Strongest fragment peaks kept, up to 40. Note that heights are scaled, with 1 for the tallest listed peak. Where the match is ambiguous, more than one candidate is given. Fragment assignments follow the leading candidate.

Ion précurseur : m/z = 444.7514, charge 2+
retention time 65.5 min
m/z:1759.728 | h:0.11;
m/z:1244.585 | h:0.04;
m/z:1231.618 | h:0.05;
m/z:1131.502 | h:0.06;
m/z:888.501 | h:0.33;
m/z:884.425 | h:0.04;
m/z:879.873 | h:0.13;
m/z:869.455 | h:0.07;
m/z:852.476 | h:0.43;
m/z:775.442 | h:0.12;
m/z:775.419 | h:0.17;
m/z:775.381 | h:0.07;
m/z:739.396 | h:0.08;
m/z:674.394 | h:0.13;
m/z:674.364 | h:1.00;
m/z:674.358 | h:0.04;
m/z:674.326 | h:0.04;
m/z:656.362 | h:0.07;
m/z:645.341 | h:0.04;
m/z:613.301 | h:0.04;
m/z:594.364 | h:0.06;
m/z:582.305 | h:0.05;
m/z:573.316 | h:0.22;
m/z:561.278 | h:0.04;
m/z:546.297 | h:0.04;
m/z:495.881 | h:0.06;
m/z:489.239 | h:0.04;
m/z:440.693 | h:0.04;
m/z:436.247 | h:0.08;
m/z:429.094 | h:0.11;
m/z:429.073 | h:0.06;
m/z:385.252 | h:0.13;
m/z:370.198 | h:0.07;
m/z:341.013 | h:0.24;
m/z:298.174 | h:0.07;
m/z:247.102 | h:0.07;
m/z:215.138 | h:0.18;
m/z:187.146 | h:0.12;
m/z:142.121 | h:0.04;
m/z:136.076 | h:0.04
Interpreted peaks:
385.252,y3 +PRL
573.316,y5 +GM
674.364,y6 +T
775.419,y7 +T
215.138,b2 +IT
656.362,y6-H2O
298.174,b3-H2O
739.396,b7-H2O
370.198,b7-H2O++
187.146,a2
888.501,precursor
Call: ITTGMPRL
P(correct): 0.99
Modified residues: none
Monoisotopic mass: 887.4899 Da
Error: -1.8 ppm
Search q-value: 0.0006
Protein: Cathepsin B-like cysteine proteinase (D915_008045, A0A2H1C281)
Organism: Fasciola hepatica
Measured neutral mass: 887.488 Da
Residues whose order the peaks leave open: G4-M5, P6-L8

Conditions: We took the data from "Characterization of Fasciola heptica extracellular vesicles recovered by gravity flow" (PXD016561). Sample from Fasciola hepatica. Recorded for this sample: material: extracellular vesicles from excretory-secretory products; time: adult stage, 5 h culture; extract: gravity flow dialysis isolation. Enzyme: trypsin.